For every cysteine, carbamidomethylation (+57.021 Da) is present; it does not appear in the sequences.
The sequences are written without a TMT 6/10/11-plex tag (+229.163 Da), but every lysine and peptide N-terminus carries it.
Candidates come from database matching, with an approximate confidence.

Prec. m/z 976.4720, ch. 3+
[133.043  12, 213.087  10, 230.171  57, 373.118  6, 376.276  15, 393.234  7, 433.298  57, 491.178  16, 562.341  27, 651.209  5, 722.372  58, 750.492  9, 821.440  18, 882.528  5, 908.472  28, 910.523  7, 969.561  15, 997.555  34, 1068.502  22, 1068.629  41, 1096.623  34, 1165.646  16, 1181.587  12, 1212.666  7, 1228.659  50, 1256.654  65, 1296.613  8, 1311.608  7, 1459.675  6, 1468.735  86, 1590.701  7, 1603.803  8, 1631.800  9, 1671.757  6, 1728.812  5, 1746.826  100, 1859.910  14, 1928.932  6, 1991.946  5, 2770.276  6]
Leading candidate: YKCSVCPDYDLCSVCEGK
Confidence: confident
Modified residues: only the fixed ones | Calculated mass: 2926.3942 Da | Backbone bonds with an ion: 16 of 17
Explained peaks: 376.276 = y1 +K; 433.298 = y2 +G; 562.341 = y3 +E; 722.372 = y4 +C; 821.440 = y5 +V; 908.472 = y6 +S; 1068.502 = y7 +C; 1181.587 = y8 +L; 1296.613 = y9 +D; 1459.675 = y10 +Y; 1671.757 = y12 +PD; 393.234 = b1 +Y; 750.492 = b2 +K; 910.523 = b3 +C; 997.555 = b4 +S; 1096.623 = b5 +V; 1256.654 = b6 +C; 1468.735 = b8 +PD; 1631.800 = b9 +Y; 1746.826 = b10 +D; 1859.910 = b11 +L; 1728.812 = b10-H2O; 882.528 = a3; 969.561 = a4; 1068.629 = a5; 1228.659 = a6; 1603.803 = a9; 213.087 = int. PD; 373.118 = int. CPD; 491.178 = int. PDYD; 133.043 = imm C(cam); 230.171 = tag ion

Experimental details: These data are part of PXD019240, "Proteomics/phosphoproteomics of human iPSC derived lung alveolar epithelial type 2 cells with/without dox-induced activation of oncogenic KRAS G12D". The sample originates from Homo sapiens. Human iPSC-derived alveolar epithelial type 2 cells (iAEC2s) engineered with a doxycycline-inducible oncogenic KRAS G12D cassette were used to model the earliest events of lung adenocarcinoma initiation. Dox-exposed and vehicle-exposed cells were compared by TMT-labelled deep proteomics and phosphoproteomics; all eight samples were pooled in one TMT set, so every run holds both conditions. The proteins underwent trypsin digestion. The mass spectrometer was Q Exactive HF-X. Multiply charged fragments may be listed at their singly charged m/z, since the data were charge-deconvoluted.